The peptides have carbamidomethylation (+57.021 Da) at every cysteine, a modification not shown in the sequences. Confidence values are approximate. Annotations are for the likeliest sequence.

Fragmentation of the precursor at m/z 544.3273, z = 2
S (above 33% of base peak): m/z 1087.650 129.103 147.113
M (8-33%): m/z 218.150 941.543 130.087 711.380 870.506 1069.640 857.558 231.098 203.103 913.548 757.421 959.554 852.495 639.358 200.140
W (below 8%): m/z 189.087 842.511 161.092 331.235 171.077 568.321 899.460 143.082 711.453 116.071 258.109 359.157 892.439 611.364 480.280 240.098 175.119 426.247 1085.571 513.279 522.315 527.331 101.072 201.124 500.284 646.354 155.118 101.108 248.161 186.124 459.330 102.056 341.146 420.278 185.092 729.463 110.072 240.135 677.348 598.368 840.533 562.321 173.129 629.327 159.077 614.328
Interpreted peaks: y1 at 147.113 | y2 at 218.150 | y3 at 331.235 | y4 at 459.330 | y7 at 857.558 | b2 at 231.098 | b4 at 500.284 | b5 at 629.327 | b6 at 757.421 | b7 at 870.506 | b8 at 941.543 | y1-H2O at 129.103 | y1-NH3 at 130.087 | y2-H2O at 200.140 | y2-NH3 at 201.124 | y7-NH3 at 840.533 | y7-H2O²⁺ at 420.278 | b7-H2O at 852.495 | a2 at 203.103 | a7 at 842.511 | a8 at 913.548 | precursor at 1087.650 | internal IREK at 527.331 | imm(K) at 101.108 | imm(E) at 102.056
Putative peptide: TEIREKLAK, very high, 99%
Modified residues: none; Formula: C47H86N14O15; Theoretical neutral mass: 1086.6397 Da; Cleavages seen: 6 of 8

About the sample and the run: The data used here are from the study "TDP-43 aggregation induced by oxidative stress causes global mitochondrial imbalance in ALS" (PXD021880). The material is from Mus musculus. Peptides were generated by digestion with trypsin. The mass spectrometer used for acquisition was Q Exactive HF. Fragments with a clear isotope pattern were recalculated as singly charged ions.